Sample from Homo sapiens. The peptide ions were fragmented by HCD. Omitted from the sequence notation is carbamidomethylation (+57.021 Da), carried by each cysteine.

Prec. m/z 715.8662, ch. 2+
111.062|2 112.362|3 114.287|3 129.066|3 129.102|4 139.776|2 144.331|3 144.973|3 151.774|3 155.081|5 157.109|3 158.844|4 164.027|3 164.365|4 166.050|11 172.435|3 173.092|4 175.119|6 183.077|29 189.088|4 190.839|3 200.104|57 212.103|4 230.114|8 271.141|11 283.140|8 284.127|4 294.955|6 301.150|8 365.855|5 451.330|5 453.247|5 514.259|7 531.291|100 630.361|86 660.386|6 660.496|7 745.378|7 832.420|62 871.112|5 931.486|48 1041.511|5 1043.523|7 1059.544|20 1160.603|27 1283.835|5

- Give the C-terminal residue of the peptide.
  Arginine (R).

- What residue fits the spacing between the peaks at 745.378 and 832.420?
  The gap amounts to 87.042; the matching residue is serine (S) at residue mass 87.032.

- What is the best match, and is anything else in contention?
  AQATQVSDVPATSR
Match probability: 0.99
Alternative assignments: none

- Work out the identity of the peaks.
  531.29 -> y5, 630.36 -> y6, 832.42 -> y8, 200.10 -> b2, 931.49 -> y9, 183.08 -> b2-NH3, 1160.60 -> y11, 1059.54 -> y10, 271.14 -> b3, 283.14 -> internal QAT-H2O, 230.11 -> internal TQ, 301.15 -> internal QAT, 514.26 -> y5-NH3, 745.38 -> y7, 175.12 -> y1, 155.08 -> internal AT-H2O, 212.10 -> internal TQ-H2O, 173.09 -> internal AT, 189.09 -> internal TS, 157.11 -> y1-H2O

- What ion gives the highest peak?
  The m/z 531.291 peak is y5, meaning the last 5 residues (PATSR), charge 1+.